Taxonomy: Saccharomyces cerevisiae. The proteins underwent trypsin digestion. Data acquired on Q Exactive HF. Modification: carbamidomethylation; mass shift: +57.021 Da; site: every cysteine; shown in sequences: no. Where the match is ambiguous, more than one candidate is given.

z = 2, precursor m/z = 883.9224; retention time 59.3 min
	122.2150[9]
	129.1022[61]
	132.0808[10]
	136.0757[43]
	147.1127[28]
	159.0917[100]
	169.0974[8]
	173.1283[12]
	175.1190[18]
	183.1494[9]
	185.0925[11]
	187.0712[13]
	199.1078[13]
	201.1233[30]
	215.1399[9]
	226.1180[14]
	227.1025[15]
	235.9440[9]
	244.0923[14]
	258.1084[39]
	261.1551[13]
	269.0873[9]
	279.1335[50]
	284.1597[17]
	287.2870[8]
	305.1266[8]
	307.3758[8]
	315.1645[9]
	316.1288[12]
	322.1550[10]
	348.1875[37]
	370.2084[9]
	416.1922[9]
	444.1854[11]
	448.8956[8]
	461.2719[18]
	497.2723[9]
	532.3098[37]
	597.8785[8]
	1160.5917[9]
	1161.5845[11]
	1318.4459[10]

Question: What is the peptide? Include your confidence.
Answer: AGEWYAQDQSVALSNK - 99%

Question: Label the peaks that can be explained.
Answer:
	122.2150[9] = ?
	129.1022[61] = y1-H2O+
	132.0808[10] = ?
	136.0757[43] = immonium Y
	147.1127[28] = y1+
	159.0917[100] = immonium W
	169.0974[8] = ?
	173.1283[12] = internal LS-CO
	175.1190[18] = ?
	183.1494[9] = ?
	185.0925[11] = ?
	187.0712[13] = internal GE
	199.1078[13] = ?
	201.1233[30] = internal LS
	215.1399[9] = ?
	226.1180[14] = ?
	227.1025[15] = ?
	235.9440[9] = ?
	244.0923[14] = internal QD
	258.1084[39] = b3+
	261.1551[13] = y2+
	269.0873[9] = ?
	279.1335[50] = ?
	284.1597[17] = ?
	287.2870[8] = ?
	305.1266[8] = ?
	307.3758[8] = ?
	315.1645[9] = internal QSV
	316.1288[12] = internal EW
	322.1550[10] = ?
	348.1875[37] = y3+
	370.2084[9] = ?
	416.1922[9] = a4+
	444.1854[11] = b4+
	448.8956[8] = ?
	461.2719[18] = y4+
	497.2723[9] = ?
	532.3098[37] = y5+
	597.8785[8] = ?
	1160.5917[9] = y11+
	1161.5845[11] = ?
	1318.4459[10] = ?

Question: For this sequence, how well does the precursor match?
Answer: Theoretical m/z 883.9208; mass error +1.8 ppm.

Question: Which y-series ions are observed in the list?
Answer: y1, y2, y3, y4, y5 and y11.

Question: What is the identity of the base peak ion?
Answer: For m/z 159.0917, the assignment is immonium W: the immonium ion of tryptophan.